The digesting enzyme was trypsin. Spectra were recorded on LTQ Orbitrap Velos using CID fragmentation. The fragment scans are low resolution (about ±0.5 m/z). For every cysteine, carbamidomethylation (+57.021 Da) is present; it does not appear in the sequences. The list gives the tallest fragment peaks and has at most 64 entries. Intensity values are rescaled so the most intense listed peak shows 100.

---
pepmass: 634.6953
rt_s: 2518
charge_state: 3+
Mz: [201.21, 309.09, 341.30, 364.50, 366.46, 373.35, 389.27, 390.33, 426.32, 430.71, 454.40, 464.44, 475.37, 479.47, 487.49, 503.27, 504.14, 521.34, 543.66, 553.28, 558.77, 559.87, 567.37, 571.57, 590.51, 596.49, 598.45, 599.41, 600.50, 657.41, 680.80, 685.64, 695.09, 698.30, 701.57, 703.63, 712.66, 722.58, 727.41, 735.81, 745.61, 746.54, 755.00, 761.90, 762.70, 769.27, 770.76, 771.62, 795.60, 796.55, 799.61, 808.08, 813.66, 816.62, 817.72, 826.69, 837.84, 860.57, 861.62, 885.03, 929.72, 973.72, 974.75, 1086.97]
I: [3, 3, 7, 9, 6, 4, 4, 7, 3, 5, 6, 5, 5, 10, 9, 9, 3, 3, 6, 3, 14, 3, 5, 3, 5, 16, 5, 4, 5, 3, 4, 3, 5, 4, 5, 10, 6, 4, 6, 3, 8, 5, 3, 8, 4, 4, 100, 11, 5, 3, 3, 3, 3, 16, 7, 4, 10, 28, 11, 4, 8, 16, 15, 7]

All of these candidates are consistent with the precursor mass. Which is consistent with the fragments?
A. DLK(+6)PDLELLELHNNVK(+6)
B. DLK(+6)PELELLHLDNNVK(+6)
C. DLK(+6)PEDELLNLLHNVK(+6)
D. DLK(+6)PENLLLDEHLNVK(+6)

Choice D (DLK(+6)PENLLLDEHLNVK(+6)).

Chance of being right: 99%
Identified fragments:
mz,ion
201.21,a2
366.46,y3
373.35,y6 2+
479.47,y4
487.49,y8 2+
558.77,y14 3+
596.49,y15 3+
600.50,y10 2+
703.63,b6 or b12-H2O 2+
712.66,b12 2+
745.61,y6
746.54,y6 isotope
769.27,b13 2+
770.76,y13 2+
799.61,b7-NH3
816.62,b7
817.72,b7 isotope
837.84,y14 2+
860.57,y7
861.62,y7 isotope
929.72,b8
973.72,y8